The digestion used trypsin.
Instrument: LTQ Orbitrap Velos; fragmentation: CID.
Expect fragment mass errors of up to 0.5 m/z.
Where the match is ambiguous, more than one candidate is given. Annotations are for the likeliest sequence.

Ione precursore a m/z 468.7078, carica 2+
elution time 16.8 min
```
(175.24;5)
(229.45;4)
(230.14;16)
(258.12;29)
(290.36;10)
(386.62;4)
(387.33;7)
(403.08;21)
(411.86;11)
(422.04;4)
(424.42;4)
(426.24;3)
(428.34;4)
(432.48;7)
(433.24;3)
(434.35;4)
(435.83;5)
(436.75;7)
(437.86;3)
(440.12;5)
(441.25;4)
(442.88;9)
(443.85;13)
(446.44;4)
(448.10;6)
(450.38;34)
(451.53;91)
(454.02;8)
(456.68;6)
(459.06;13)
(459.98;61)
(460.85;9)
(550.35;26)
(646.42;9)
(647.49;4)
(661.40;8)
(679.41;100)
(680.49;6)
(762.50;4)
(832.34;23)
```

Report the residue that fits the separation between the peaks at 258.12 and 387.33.
With a residue mass of 129.04, glutamate (E) matches the gap of 129.21.

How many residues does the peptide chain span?
Length: 7 residues.

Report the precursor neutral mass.
(m/z − 1.00728) × 2 = 935.401 Da.

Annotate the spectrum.
y1+ (175.24), y2+ (290.36), y4+ (550.35), y5+ (679.41), y6++ (411.86), b2+ (258.12), b3+ (387.33), b6+ (762.50), y5-H2O+ (661.40), a2+ (230.14), y3+ or y6-H2O++ (403.08), p-H2O++ (459.98), y5+ isotope (680.49)

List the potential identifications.
NE[Methyl]EM[Oxidation]LDR, probability 90%